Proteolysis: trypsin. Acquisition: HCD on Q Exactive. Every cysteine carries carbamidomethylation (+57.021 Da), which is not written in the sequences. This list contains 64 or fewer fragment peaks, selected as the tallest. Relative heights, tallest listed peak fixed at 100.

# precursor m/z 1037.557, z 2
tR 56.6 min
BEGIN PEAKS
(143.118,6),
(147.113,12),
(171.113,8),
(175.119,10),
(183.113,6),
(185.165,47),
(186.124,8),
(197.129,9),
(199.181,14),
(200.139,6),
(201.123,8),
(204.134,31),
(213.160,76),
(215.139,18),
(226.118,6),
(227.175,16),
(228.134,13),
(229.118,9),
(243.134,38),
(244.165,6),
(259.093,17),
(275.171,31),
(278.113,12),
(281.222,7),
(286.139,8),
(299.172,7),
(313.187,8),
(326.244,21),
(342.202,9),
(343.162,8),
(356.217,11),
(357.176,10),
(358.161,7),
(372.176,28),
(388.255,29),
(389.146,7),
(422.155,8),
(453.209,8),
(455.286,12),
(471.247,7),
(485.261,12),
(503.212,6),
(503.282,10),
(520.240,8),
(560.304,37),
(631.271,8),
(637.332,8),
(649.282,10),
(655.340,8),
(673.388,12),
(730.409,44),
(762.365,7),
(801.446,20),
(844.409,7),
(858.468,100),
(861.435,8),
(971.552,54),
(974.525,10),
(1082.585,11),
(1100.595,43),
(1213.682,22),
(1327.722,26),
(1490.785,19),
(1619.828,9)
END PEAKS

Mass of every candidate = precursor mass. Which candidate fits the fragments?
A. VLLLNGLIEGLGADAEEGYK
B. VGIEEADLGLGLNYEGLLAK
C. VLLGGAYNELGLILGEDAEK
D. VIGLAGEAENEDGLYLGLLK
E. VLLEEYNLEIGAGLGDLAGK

VLLEEYNLEIGAGLGDLAGK, labeled E. Count the b and y ions that match: 3 for A, 1 for B, 3 for C, 2 for D and 21 for E.

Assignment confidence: 0.99
Explained peaks: 147.113 = y1, 204.134 = y2, 275.171 = y3, 388.255 = y4, 503.282 = y5, 560.304 = y6, 673.388 = y7, 730.409 = y8, 801.446 = y9, 858.468 = y10, 971.552 = y11, 1100.595 = y12, 1213.682 = y13, 1327.722 = y14, 1490.785 = y15, 1619.828 = y16, 213.160 = b2, 326.244 = b3, 455.286 = b4, 861.435 = b7, 974.525 = b8, 186.124 = y2-H2O, 1082.585 = y12-H2O, 844.409 = b7-NH3, 185.165 = a2, 143.118 = IG-CO internal, 171.113 = IG internal, 199.181 = LL-CO internal, 200.139 = NL-CO internal, 201.123 = DL-CO internal, 215.139 = LE-CO internal, 227.175 = LL internal, 228.134 = NL internal, 229.118 = DL internal, 243.134 = LE internal, 259.093 = EE internal, 278.113 = YN internal, 286.139 = LGD internal, 299.172 = IGAG internal, 343.162 = GLGD internal, 356.217 = LLE internal, 357.176 = NLE internal, 372.176 = LEE internal, 422.155 = EEY internal, 485.261 = LLEE internal, 520.240 = EYNL internal